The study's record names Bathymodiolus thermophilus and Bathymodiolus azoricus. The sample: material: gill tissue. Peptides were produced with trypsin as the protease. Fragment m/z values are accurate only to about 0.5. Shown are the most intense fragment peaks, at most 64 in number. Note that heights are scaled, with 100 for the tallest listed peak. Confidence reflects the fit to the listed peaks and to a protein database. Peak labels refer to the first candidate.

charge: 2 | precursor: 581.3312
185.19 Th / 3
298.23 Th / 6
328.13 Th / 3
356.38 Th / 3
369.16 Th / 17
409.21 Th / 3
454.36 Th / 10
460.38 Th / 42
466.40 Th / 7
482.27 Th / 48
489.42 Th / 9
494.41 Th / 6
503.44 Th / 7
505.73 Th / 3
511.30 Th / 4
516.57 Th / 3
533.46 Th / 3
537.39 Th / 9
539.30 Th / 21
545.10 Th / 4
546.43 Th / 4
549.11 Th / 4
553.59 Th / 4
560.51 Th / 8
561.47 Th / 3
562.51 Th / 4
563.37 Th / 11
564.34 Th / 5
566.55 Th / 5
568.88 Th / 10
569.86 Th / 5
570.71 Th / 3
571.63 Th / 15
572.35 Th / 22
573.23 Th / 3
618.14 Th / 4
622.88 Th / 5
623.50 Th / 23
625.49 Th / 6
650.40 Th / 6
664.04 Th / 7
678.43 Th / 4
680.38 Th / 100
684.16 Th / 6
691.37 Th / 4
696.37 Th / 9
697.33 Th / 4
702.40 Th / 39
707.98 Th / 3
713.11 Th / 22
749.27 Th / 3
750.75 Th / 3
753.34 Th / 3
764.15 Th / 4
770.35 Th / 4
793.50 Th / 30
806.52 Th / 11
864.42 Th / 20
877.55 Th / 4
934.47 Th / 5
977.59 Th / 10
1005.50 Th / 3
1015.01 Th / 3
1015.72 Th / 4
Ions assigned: 460.38 = y4, 623.50 = y5 +Y, 680.38 = y6 +G, 793.50 = y7 +L, 864.42 = y8 +A, 977.59 = y9 +L, 489.42 = y9++, 185.19 = b2 +AL, 298.23 = b3 +L, 369.16 = b4 +A, 482.27 = b5 +L, 539.30 = b6 +G, 702.40 = b7 +Y, 1015.72 = b10 +PES, 454.36 = a5, 572.35 = precursor-H2O++
What it could be:
1. ALLALGYPESK: 99%
Molecular formula: C54H88N12O16
Calculated mass: 1160.6441 Da
Mass error: +3.2 ppm
Share of listed intensity explained: 60%
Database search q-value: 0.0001